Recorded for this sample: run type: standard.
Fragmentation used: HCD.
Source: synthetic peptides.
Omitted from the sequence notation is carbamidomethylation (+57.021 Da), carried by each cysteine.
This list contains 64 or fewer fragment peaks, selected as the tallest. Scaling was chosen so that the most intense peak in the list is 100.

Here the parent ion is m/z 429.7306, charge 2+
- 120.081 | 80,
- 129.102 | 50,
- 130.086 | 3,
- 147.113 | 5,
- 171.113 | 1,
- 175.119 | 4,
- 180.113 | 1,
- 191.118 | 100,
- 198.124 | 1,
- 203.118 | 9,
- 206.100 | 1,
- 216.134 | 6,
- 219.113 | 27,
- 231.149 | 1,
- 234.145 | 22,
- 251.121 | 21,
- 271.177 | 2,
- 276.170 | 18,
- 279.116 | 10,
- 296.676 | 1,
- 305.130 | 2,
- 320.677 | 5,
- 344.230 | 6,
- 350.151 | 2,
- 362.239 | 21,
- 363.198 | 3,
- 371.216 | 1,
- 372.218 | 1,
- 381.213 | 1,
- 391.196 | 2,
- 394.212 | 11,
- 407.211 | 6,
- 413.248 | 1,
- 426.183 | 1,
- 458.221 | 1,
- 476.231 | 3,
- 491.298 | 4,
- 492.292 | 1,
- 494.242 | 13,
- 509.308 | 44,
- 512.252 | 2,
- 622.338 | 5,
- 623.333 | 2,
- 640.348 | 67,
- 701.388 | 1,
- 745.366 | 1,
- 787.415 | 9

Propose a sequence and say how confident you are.
1) AFMFKSK	0.99

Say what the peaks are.
120.081,immonium F
129.102,y1-18
130.086,y1-17
147.113,y1
191.118,a2
216.134,y2-18
219.113,b2
234.145,y2
251.121,int. FM-28
276.170,int. FK
279.116,int. FM
320.677,y5(2+)
344.230,y3-18
350.151,b3
362.239,y3
394.212,y6(2+)
407.211,int. MFK
426.183,int. FMF
491.298,y4-18
494.242,int. MFKS
509.308,y4
622.338,y5-18
640.348,y5
787.415,y6

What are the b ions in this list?
b2 and b3.

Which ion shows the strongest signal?
What appears at m/z 191.118 is a2, namely the first 2 residues (AF), charge 1+, minus CO.

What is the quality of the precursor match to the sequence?
The mass error is -0.3 ppm, as the calculated m/z is 429.7307.

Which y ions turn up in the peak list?
y1, y2, y3, y4, y5 and y6.